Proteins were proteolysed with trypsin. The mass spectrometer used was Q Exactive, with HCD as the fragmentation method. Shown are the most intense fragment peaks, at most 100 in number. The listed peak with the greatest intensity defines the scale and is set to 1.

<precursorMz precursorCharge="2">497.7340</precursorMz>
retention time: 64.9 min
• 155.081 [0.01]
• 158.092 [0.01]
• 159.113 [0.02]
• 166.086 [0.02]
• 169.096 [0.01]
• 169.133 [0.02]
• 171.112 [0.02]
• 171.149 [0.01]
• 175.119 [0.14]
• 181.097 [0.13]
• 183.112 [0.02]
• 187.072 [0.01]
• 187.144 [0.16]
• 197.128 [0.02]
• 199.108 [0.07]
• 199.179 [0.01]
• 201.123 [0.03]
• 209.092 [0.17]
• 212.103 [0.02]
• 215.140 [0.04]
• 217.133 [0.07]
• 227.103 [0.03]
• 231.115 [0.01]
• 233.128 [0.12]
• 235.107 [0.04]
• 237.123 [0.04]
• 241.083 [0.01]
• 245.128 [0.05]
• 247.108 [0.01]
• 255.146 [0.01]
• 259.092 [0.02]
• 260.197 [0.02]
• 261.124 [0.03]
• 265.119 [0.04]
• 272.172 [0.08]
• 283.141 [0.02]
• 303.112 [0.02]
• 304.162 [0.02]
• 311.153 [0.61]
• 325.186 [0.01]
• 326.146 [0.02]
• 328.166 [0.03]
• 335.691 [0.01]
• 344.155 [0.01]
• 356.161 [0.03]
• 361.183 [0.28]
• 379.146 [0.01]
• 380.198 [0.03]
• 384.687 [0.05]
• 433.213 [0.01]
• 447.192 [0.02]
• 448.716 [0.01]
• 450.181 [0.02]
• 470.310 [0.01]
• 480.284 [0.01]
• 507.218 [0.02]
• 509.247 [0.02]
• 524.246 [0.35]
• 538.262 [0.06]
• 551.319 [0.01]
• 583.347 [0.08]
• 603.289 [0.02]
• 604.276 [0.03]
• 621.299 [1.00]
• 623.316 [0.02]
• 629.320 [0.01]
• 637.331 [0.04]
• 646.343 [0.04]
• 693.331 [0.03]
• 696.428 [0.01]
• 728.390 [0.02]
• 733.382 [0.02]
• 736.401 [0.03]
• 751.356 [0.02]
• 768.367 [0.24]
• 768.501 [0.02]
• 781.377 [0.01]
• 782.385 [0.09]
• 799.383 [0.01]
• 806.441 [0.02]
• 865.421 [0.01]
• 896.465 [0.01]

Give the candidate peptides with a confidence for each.
EPFPYGER (99%)

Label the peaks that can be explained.
y1 (175.119), y2 (304.162), y3 (361.183), y4 (524.246), y5 (621.299), y5^2 (311.153), y6 (768.367), y6^2 (384.687), y7 (865.421), y7^2 (433.213), b2 (227.103), y1-NH3 (158.092), y3-NH3 (344.155), y4-NH3 (507.218), y5-H2O (603.289), y5-NH3 (604.276), b2-H2O (209.092), b3-H2O (356.161), a2 (199.108), int(GE) (187.072), int(PF-CO) (217.133), int(PY-CO) (233.128), int(PF) (245.128), int(PY) (261.124)

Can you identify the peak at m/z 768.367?
m/z 768.367 is due to y6, that is, the last 6 residues (FPYGER), charge 1+.

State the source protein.
Adenosylmethionine-8-amino-7-oxononanoate aminotransferase (bioA, O66557), residues 392 to 399.

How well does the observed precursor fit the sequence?
m/z calculated: 497.7351. Resulting error: -2.2 ppm.